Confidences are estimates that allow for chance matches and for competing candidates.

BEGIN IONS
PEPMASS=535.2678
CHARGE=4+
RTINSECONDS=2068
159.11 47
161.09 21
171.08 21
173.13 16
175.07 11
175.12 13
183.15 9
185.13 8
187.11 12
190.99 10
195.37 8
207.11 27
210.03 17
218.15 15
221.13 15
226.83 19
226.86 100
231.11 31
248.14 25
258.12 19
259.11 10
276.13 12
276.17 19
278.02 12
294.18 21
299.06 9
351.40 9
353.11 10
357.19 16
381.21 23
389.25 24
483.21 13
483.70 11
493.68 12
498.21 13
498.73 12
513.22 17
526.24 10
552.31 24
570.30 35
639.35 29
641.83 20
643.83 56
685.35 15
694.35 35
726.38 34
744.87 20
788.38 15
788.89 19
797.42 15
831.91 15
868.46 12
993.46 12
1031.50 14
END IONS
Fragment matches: y(2)+ at 294.18, y(3)+ at 381.21, y(9)+ at 868.46, y(11)++ at 570.30, y(12)++ at 643.83, y(13)++ at 694.35, y(14)++ at 744.87, y(16)++ at 831.91, b(2)+ at 276.13, y(13)-H2O++ at 685.35, b(2)-H2O+ at 258.12, b(2)-NH3+ at 259.11, b(3)-H2O+ at 357.19, a(2)+ at 248.14
Peptide candidates: {"QFVTSSTTFN[Deamidated]RGGSASKSFK": "95%"}
Modified residues: deamidation on N10; Monoisotopic mass: 2137.0440 Da; Cleavages seen: 9 of 19; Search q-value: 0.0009; Order not shown by the fragments: Q1-F2, V3-T4, N10-R11, G12-K17, F19-K20

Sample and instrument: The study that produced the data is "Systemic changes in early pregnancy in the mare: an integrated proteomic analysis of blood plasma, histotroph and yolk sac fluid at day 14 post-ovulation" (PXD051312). The material is from Equus caballus. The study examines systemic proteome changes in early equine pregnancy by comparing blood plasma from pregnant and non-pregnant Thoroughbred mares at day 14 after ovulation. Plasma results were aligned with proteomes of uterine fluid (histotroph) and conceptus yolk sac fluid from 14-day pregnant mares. Recorded for this sample: health: non-pregnant; time: day 14 post-ovulation. The enzyme used for digestion was trypsin. The fragmentation method was HCD.